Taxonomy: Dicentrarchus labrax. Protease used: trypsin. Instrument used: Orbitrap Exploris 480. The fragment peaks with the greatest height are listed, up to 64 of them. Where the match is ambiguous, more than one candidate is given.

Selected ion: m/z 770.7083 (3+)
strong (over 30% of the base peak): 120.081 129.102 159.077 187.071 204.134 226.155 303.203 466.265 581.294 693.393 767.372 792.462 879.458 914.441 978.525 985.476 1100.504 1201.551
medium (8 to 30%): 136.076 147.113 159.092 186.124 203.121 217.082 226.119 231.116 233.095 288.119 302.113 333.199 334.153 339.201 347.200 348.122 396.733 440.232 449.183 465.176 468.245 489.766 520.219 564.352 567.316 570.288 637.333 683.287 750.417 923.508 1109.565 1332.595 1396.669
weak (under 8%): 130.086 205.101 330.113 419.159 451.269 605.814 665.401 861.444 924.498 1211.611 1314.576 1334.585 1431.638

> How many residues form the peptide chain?
A total of 20 residues.

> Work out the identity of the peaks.
147.113: y1; 204.134: y2; 303.203: y3; 466.265: y4; 581.294: y5; 767.372: y6; 914.441: y7; 985.476: y8; 1100.504: y9; 1201.551: y10; 1332.595: y11; 187.071: b2; 637.333: b6; 750.417: b7; 879.458: b8; 440.232: b8²⁺; 978.525: b9; 489.766: b9²⁺; 1109.565: b10; 605.814: b11²⁺; 1396.669: b13; 129.102: y1-H2O; 130.086: y1-NH3; 186.124: y2-H2O; 1314.576: y11-H2O; 861.444: b8-H2O; 159.077: a2; 203.121: internal VM-CO; 205.101: internal MT-CO; 217.082: internal TD; 226.119: internal PQ; 226.155: internal PK; 231.116: internal VM; 233.095: internal MT; 288.119: internal TDA; 302.113: internal WD; 330.113: internal MTD-H2O; 334.153: internal FW; 339.201: internal PQL; 348.122: internal MTD; 419.159: internal MTDA; 449.183: internal FWD; 451.269: internal PKPQ; 465.176: internal WDY; 468.245: internal PQLE; 520.219: internal DAFW; 564.352: internal PKPQL; 567.316: internal PQLEV; 693.393: internal PKPQLE; 120.081: imm(F); 136.076: imm(Y); 159.092: imm(W)

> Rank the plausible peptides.
#1 DAPKPQLEVMTDAFWDYVGK | 0.99

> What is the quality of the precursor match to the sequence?
The calculated m/z equals 770.7085; accordingly, the error equals -0.3 ppm.

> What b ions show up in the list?
b2, b6, b7, b8, b9, b10, b11 and b13.

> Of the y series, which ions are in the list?
y1, y2, y3, y4, y5, y6, y7, y8, y9, y10 and y11.

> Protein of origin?
Apolipoprotein A-IV (A0A8C4DD04), residues 54 to 73.